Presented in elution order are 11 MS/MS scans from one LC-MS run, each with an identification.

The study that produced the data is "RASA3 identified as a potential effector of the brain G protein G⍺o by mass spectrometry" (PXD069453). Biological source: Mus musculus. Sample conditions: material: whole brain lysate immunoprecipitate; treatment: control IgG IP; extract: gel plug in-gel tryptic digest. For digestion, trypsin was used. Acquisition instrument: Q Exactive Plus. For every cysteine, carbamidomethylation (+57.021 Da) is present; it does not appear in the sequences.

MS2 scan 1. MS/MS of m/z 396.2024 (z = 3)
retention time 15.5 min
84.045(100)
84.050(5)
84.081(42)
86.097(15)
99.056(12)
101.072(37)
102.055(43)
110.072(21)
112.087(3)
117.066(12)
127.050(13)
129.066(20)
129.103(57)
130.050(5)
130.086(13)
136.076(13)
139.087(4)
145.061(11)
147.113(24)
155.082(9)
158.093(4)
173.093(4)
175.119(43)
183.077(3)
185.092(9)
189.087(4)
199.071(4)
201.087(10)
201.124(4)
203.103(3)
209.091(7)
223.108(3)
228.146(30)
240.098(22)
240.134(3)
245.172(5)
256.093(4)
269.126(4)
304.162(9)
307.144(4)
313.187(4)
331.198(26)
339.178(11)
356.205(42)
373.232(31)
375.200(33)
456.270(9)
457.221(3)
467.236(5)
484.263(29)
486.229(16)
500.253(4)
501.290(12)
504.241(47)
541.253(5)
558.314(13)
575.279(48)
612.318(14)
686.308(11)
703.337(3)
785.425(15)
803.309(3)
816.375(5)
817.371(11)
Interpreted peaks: 175.12 y1; 304.16 y2; 375.20 y3; 504.24 y4; 575.28 y5; 703.34 y6; 228.15 b2; 356.21 b3; 484.26 b4; 612.32 b5; 158.09 y1-NH3; 486.23 y4-H2O; 686.31 y6-NH3; 339.18 b3-NH3; 467.24 b4-NH3; 456.27 a4; 84.05 immonium E-H2O; 101.07 immonium Q; 102.06 immonium E; 112.09 immonium R-NH3
Putative peptide: RAQQQAEAER
Confidence: very high, 99%
Formula: C46H79N19O18
Theoretical neutral mass: 1185.5850 Da
Backbone bonds with an ion: 8 of 9

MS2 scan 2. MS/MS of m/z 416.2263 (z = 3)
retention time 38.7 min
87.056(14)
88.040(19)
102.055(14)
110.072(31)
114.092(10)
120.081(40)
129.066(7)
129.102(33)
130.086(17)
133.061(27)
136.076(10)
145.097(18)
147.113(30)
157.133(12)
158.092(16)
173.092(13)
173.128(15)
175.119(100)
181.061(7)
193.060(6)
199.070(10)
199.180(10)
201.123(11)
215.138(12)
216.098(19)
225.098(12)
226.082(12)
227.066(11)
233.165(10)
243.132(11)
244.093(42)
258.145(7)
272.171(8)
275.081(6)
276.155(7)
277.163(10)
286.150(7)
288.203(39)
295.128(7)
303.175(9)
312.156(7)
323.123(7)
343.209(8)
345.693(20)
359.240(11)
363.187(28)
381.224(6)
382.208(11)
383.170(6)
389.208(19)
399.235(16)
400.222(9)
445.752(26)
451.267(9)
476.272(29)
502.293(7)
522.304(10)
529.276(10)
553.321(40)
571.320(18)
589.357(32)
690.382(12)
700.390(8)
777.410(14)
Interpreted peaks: 175.12 y1; 303.18 y2; 553.32 y4; 277.16 y4++; 690.38 y5; 345.69 y5++; 777.41 y6; 389.21 y6++; 445.75 y7++; 502.29 y8++; 244.09 b2; 158.09 y1-NH3; 286.15 y2-NH3; 399.24 y3-NH3; 226.08 b2-H2O; 227.07 b2-NH3; 87.06 a1; 216.10 a2; 451.27 internal ILSH; 102.06 immonium E; 110.07 immonium H
Putative peptide: NEILSHHLQR
Confidence: very high, 99%
Formula: C53H87N19O16
Theoretical neutral mass: 1245.6578 Da
Backbone bonds with an ion: 7 of 9

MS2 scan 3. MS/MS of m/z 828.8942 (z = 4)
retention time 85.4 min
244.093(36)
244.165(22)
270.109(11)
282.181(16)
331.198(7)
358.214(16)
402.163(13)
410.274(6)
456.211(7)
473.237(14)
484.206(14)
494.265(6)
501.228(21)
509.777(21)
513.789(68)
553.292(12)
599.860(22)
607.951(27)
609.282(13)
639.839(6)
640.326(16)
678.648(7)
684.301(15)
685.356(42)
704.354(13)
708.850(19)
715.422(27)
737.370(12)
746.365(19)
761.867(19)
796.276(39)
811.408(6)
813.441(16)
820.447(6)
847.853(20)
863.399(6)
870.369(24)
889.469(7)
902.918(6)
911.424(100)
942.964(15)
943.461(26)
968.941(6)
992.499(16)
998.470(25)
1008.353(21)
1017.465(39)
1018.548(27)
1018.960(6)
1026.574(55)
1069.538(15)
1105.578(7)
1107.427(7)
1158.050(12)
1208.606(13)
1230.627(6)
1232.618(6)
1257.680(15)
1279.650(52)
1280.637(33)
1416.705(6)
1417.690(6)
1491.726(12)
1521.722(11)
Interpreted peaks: 715.42 y6; 358.21 y6++; 1026.57 y9; 513.79 y9++; 639.84 y11++; 704.35 y12++; 761.87 y13++; 911.42 y16++; 607.95 y16+++; 968.94 y17++; 1017.47 y18++; 678.65 y18+++; 1158.05 y21++; 684.30 b7; 870.37 b8; 998.47 b9; 1208.61 b11; 1279.65 b12; 640.33 b12++; 1491.73 b14; 746.37 b14++; 902.92 y16-NH3++; 244.09 b3-H2O; 737.37 b14-H2O++; 282.18 internal PLA; 410.27 internal KPLA; 494.27 internal PLAPD; 609.28 internal PTSHW
Putative peptide: SSSPTSHWKPLAPDPSDDEHDPVDSISRPR
Confidence: high, 90%
Formula: C141H214N42O51
Theoretical neutral mass: 3311.5443 Da
Backbone bonds with an ion: 12 of 29

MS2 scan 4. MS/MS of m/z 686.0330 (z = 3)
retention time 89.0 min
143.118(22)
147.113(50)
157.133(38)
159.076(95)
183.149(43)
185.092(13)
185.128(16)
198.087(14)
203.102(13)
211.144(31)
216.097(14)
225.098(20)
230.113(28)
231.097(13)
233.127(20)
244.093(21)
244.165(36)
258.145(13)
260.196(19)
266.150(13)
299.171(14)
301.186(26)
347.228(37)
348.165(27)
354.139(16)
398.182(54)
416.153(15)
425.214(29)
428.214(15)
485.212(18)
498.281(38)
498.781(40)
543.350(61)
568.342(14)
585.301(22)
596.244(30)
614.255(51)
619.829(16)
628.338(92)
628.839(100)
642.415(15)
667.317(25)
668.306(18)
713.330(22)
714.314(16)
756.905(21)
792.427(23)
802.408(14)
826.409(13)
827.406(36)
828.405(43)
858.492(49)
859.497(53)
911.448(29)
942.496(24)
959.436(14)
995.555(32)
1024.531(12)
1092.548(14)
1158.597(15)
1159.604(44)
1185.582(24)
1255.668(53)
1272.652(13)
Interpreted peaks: 147.11 y1; 260.20 y2; 347.23 y3; 543.35 y5; 642.42 y6; 858.49 y8; 995.56 y9; 498.28 y9++; 1255.67 y11; 628.34 y11++; 756.91 y14++; 792.43 y15++; 619.83 y11-NH3++; 159.08 a2; 198.09 internal ASG-H2O; 216.10 internal ASG; 230.11 internal SAA; 258.15 internal SGI; 354.14 internal HSE; 398.18 internal PYH; 485.21 internal PYHS; 614.26 internal PYHSE; 498.78 y9++ 13C; 628.84 y11++ 13C; 859.50 y8 13C
Putative peptide: DAKSAASGIPYHSEVPVSLK
Confidence: high, 90%
Formula: C91H146N24O30
Theoretical neutral mass: 2055.0637 Da
Backbone bonds with an ion: 10 of 19

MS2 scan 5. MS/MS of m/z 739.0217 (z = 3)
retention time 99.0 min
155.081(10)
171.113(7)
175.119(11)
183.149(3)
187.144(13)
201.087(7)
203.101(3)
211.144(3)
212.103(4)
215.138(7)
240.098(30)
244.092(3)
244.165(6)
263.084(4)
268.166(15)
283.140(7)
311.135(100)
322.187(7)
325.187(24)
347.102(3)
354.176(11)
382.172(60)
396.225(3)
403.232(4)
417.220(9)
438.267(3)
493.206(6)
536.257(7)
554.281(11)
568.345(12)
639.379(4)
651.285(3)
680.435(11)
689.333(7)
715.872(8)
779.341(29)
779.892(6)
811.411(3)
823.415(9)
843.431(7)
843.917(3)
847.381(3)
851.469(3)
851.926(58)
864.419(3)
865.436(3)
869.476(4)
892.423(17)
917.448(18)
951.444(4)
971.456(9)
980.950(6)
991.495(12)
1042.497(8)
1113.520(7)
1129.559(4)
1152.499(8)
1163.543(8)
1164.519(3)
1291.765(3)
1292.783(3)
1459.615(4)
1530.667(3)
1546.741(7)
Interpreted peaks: 175.12 y1; 715.87 y13++; 823.42 y15++; 851.93 y16++; 917.45 y17++; 240.10 b2; 311.14 b3; 382.17 b4; 1129.56 y10-NH3; 212.10 a2; 283.14 a3; 354.18 a4; 201.09 internal AE
Putative peptide: [Gln->pyro-Glu]-QQAAMGSQGNLSAEVEQATRR
Confidence: high, 90%
Formula: C88H147N31O34S
Theoretical neutral mass: 2214.0447 Da
Backbone bonds with an ion: 7 of 20

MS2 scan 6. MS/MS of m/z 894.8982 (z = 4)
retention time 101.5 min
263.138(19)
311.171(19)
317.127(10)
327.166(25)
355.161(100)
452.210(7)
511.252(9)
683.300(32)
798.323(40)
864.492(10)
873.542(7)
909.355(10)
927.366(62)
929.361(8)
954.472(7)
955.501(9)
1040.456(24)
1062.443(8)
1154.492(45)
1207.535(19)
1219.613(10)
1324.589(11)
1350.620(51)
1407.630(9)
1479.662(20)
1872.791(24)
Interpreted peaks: 511.25 y4; 683.30 y6; 798.32 y7; 927.37 y8; 1040.46 y9; 1154.49 y10; 1350.62 y12; 1479.66 y13; 263.14 b2; 1324.59 b12; 1872.79 b17; 909.36 y8-H2O; 1407.63 b13-H2O; 311.17 internal PVN; 317.13 internal MQG; 355.16 internal PQE; 452.21 internal PQEP
Putative peptide: YVSSDGTEKEEVTMQGMPQEPVNIEDGDNYSK
Confidence: high, 90%
Formula: C149H230N38O60S2
Theoretical neutral mass: 3575.5556 Da
Backbone bonds with an ion: 11 of 31

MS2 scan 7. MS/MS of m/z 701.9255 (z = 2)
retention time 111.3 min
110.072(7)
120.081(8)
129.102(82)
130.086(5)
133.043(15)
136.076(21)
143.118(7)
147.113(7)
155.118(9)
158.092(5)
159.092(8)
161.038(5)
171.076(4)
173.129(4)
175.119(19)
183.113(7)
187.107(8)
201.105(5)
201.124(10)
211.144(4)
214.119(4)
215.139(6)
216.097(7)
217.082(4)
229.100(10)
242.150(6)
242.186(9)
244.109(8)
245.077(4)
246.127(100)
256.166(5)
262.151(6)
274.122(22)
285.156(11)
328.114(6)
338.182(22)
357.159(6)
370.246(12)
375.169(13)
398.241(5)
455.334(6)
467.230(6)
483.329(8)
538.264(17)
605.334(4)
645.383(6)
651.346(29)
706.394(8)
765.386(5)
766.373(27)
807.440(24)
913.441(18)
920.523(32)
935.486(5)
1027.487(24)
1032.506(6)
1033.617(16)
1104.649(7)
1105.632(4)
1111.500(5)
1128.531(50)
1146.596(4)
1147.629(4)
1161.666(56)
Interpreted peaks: 175.12 y1; 262.15 y2; 706.39 y6; 807.44 y7; 920.52 y8; 1033.62 y9; 1104.65 y10; 1161.67 y11; 645.38 y12++; 242.19 b2; 370.25 b4; 483.33 b5; 158.09 y1-NH3; 455.33 a5; 242.15 internal GAI
Putative peptide: LKGAILTTMLVSR
Confidence: very high, 99%
Formula: C62H115N17O17S
Theoretical neutral mass: 1401.8378 Da
Backbone bonds with an ion: 9 of 12

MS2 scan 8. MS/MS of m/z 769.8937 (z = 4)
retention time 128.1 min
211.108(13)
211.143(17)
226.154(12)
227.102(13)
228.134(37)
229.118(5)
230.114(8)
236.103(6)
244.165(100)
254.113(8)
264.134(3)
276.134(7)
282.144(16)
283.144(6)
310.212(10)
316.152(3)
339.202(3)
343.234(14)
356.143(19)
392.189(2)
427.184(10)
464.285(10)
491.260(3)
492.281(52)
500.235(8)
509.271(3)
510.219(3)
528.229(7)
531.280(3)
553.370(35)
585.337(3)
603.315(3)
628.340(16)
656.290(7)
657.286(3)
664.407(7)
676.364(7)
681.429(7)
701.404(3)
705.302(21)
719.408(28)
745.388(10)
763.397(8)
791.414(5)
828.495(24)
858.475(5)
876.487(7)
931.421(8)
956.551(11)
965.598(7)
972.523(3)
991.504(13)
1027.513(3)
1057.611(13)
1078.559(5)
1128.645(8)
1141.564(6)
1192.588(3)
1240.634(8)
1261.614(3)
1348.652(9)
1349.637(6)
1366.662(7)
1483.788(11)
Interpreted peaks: 244.17 y2; 343.23 y3; 553.37 y5; 681.43 y6; 828.50 y7; 956.55 y8; 1057.61 y9; 1128.65 y10; 1483.79 y13; 228.13 b2; 509.27 b5; 719.41 b7; 226.15 y2-H2O; 664.41 y6-NH3; 211.11 b2-NH3; 491.26 b5-H2O; 701.40 b7-H2O; 972.52 b10-H2O; 211.14 internal PL; 227.10 internal PE; 229.12 internal ID; 230.11 internal TQ; 264.13 internal PPS-H2O; 276.13 internal QF; 282.14 internal PPS; 310.21 internal PIV; 316.15 internal SID; 339.20 internal QPI; 356.14 internal PEE; 427.18 internal PEEA; 492.28 internal PPSPL; 500.24 internal PSSID; 528.23 internal PEEAT; 656.29 internal PEEATQ
Putative peptide: VQPPSPLPSSIDSNSSPEEATQFQPIVPK
Confidence: high, 90%
Formula: C136H214N34O47
Theoretical neutral mass: 3075.5401 Da
Backbone bonds with an ion: 12 of 28

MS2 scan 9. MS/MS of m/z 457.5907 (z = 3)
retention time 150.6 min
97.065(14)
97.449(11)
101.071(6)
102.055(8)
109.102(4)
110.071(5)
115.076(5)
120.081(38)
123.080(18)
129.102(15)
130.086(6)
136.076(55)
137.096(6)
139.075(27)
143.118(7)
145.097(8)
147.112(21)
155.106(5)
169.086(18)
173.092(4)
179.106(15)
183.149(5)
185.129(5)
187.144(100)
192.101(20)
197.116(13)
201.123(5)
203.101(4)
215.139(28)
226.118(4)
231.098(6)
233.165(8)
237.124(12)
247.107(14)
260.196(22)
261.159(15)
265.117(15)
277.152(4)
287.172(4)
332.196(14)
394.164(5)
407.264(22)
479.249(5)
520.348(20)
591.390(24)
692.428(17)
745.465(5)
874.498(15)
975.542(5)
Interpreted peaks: 147.11 y1; 260.20 y2; 407.26 y3; 520.35 y4; 591.39 y5; 692.43 y6; 215.14 b2; 479.25 b4; 129.10 y1-H2O; 130.09 y1-NH3; 745.47 y7-H2O; 874.50 y8-H2O; 975.54 y9-H2O; 187.14 a2; 145.10 internal AT-CO; 173.09 internal AT; 185.13 internal AL; 203.10 internal TE-CO; 231.10 internal TE; 233.17 internal LF-CO; 237.12 internal YT-CO; 247.11 internal YT-H2O; 261.16 internal LF; 265.12 internal YT; 277.15 internal LY; 332.20 internal ALF; 102.06 immonium E; 120.08 immonium F; 136.08 immonium Y
Putative peptide: TLYTEATALFIK
Confidence: very high, 99%
Formula: C65H103N13O19
Theoretical neutral mass: 1369.7493 Da
Backbone bonds with an ion: 8 of 11

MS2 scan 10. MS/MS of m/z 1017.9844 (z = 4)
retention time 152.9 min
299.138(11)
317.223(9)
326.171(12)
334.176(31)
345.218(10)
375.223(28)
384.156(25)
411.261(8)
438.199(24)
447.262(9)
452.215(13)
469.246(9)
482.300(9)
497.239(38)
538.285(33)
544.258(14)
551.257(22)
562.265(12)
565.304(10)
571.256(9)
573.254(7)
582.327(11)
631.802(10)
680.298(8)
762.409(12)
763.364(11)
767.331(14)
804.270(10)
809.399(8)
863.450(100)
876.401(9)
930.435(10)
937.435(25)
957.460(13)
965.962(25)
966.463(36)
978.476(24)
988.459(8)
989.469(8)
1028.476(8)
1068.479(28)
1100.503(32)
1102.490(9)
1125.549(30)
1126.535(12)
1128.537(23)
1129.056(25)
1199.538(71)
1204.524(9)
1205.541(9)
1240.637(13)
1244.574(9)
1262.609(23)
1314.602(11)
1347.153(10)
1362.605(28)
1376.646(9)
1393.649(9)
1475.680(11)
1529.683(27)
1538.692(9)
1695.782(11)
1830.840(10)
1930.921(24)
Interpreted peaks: 375.22 y3; 538.29 y4; 863.45 y7; 978.48 y8; 1125.55 y9; 1262.61 y10; 631.80 y10++; 809.40 y14++; 1930.92 y17; 965.96 y17++; 1128.54 y20++; 1347.15 y25++; 497.24 b4; 1376.65 b13; 957.46 y17-NH3++; 469.25 a4; 326.17 internal DPL; 334.18 internal YGL; 384.16 internal YYG; 438.20 internal PAGPD; 966.46 y17++ 13C
Putative peptide: LYYGLSEGEVAGHPAGPDPLDPTDLNGAHFDPEVYLDK
Confidence: high, 90%
Formula: C184H266N44O61
Theoretical neutral mass: 4067.9065 Da
Backbone bonds with an ion: 11 of 37

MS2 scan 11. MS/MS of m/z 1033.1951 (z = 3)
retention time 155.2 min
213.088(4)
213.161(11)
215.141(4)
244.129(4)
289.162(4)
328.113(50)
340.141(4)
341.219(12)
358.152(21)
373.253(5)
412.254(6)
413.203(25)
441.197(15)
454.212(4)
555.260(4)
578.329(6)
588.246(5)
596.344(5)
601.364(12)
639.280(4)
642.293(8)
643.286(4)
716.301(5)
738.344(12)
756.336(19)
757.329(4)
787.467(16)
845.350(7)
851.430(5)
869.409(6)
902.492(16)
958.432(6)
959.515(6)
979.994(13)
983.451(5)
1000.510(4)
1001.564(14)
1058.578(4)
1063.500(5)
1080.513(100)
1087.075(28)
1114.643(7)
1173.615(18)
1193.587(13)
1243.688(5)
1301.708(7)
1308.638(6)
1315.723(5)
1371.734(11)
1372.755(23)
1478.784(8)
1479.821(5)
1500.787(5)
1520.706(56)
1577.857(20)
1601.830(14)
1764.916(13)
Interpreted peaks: 454.21 y3; 555.26 y4; 642.29 y5; 756.34 y6; 869.41 y7; 983.45 y8; 1080.51 y9; 1193.59 y10; 1308.64 y11; 1520.71 y13; 213.16 b2; 341.22 b3; 412.25 b4; 1315.72 b12; 1478.78 b13; 1577.86 b14; 1063.50 y9-NH3; 596.34 b6-H2O; 1000.51 b18-H2O++; 213.09 internal PD; 215.14 internal TL; 244.13 internal DK; 328.11 internal PDD; 441.20 internal PDDI
Putative peptide: IVQATTLLTMDKYVPDDIPNINSTCFK
Confidence: very high, 99%
Formula: C137H221N33O44S2
Theoretical neutral mass: 3096.5512 Da
Backbone bonds with an ion: 15 of 26